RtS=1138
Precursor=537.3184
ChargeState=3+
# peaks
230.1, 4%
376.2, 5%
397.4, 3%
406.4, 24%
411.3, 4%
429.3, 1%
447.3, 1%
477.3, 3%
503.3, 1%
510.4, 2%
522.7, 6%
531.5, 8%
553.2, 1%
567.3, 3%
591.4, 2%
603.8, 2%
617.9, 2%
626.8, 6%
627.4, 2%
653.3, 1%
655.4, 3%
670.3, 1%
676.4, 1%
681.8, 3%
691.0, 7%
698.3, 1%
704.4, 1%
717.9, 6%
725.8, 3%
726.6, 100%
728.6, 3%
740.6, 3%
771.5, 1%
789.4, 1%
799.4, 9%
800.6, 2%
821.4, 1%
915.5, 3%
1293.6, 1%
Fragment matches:
y1 +K[TMT6plex]: 376.2
y2 +T: 477.3
y5 +IAQ: 789.4
y9++: 655.4
b2 +[TMT6plex]-AQ: 429.3
b5 +LQE[Cation:Na]: 821.4
b8++ +IAQ: 567.3
b9++ +T: 617.9
parent-H2O+++: 531.5
Potential peptides: {"[TMT6plex]-AQLQEIAQTK[TMT6plex] and a sodium ion in place of a proton (+21.982 Da), position not fixed by the fragments": 0.40}
Measured neutral mass: 1608.933 Da

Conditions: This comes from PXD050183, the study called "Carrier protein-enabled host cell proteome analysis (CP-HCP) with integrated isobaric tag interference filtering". Taxonomy: Escherichia coli. Experimental condition: strain: DH5-alpha; material: cell lysate digest; medium: LB broth. The digestion used trypsin. Instrument: Orbitrap Fusion; fragmentation: CID. Low-resolution MS/MS; allow 0.5 m/z on fragment masses.